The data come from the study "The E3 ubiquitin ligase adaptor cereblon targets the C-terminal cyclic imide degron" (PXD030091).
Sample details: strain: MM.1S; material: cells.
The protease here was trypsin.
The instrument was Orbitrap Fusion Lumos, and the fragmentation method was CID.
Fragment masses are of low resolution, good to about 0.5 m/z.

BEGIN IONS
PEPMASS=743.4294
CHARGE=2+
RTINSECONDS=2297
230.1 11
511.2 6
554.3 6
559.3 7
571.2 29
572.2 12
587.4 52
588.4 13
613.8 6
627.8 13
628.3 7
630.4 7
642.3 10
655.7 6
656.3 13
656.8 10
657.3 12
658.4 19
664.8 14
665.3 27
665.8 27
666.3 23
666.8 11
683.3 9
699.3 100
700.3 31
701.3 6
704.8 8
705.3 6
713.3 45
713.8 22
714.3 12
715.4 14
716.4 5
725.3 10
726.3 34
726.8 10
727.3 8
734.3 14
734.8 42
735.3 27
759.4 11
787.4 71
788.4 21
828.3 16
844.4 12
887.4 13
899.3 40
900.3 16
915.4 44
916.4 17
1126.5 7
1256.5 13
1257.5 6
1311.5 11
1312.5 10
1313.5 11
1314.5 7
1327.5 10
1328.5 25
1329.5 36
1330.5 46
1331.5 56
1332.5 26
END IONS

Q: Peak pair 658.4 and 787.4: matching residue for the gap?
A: A gap of 129.0 fits glutamate (E), residue mass 129.0.

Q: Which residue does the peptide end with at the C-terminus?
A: It is arginine (R).

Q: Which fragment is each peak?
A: [(554.3, "y5-NH3"), (559.3, "a1"), (571.2, "y5"), (572.2, "y5 13C"), (587.4, "b1"), (588.4, "b1 13C"), (627.8, "b8^2"), (630.4, "a2"), (642.3, "y6"), (656.3, "b9^2"), (658.4, "b2"), (699.3, "y7"), (700.3, "y7 13C"), (734.8, "parent-H2O^2"), (759.4, "a3"), (787.4, "b3"), (788.4, "b3 13C"), (828.3, "y8"), (844.4, "b4"), (887.4, "a5"), (899.3, "y9"), (900.3, "y9 13C"), (915.4, "b5"), (916.4, "b5 13C"), (1126.5, "b7"), (1311.5, "b9"), (1312.5, "b9 13C")]

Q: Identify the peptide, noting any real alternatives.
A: (tmt)-K(tmt)AEGAPNQGR
Match probability: 0.99